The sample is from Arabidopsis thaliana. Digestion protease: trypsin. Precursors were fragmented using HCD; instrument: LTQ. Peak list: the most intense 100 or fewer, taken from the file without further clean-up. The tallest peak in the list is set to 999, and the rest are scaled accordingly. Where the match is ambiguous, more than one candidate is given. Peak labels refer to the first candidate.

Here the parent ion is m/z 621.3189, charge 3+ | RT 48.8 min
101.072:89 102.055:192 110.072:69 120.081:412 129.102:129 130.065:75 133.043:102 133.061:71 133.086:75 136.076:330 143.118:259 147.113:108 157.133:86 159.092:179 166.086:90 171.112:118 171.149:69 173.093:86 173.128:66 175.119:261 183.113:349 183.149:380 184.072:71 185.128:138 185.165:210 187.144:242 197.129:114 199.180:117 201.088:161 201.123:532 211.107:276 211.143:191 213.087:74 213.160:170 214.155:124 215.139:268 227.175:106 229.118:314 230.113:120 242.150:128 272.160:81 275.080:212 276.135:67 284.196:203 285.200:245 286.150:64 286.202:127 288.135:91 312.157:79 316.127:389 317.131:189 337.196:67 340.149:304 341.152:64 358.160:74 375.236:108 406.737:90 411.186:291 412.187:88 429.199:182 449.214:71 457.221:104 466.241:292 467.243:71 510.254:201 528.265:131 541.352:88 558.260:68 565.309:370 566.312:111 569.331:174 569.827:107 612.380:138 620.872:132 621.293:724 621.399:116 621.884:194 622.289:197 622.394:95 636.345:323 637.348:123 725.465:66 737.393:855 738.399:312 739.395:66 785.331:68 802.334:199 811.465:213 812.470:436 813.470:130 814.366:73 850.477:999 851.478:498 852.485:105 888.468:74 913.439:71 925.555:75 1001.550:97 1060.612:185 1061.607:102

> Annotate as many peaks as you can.
175.12 y1 +R, 466.24 y3 +YQ, 565.31 y4 +V, 636.35 y5 +A, 737.39 y6 +T, 850.48 y7 +I, 1060.61 y9 +PI, 229.12 b2 +EV, 358.16 b3 +E, 429.20 b4 +A, 528.27 b5 +V, 802.33 b7 +C[Carbamidomethyl]N, 286.15 y2-NH3, 449.21 y3-NH3, 211.11 b2-H2O, 340.15 b3-H2O, 411.19 b4-H2O, 510.25 b5-H2O, 102.06 a1, 201.12 a2, 143.12 int AV-CO, 171.11 int AV, 173.09 int TA, 183.15 int PI-CO, 187.14 int IT-CO, 197.13 int IT-H2O, 199.18 int II-CO, 201.09 int EA, 211.14 int PI, 215.14 int IT, 227.18 int II, 272.16 int TAV, 275.08 int C[Carbamidomethyl]N, 101.07 Q immonium, 133.04 C(cam) immonium, 136.08 Y immonium, 341.15 b3-H2O 13C, 412.19 b4-H2O 13C, 467.24 y3 13C, 566.31 y4 13C, 637.35 y5 13C, 738.40 y6 13C, 851.48 y7 13C, 852.49 y7 13C2, 1061.61 y9 13C

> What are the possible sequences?
1) EVEAVC[Carbamidomethyl]NPIITAVYQR [firm]

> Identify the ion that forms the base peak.
m/z 850.477 is due to y7, that is, the last 7 residues (ITAVYQR), charge 1+.